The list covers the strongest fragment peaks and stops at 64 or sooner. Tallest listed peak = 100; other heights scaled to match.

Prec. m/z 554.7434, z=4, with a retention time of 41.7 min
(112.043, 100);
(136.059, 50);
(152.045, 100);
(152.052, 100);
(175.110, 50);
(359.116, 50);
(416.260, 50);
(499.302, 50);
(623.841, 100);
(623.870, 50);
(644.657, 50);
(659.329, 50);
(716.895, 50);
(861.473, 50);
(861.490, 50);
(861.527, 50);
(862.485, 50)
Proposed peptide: ADGDS[Phospho]EEGEGEAKPHAGGPLGR
Chance of being right: 0.60
Fragment annotation:
y13^2+ 623.841
b4 359.116
y5 499.302
y9 861.473

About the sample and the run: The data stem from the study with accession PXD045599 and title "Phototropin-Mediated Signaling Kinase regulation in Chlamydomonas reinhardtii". The origin of the sample is Chlamydomonas reinhardtii. Cell lysis, methanol-chloroform precipitation, trypsin digestion, C18 cleanup, Fe-IMAC phosphopeptide enrichment, nanoUPLC C18 separation, TripleTOF 5600, label-free. Cleaved with trypsin. The data come from TripleTOF 5600.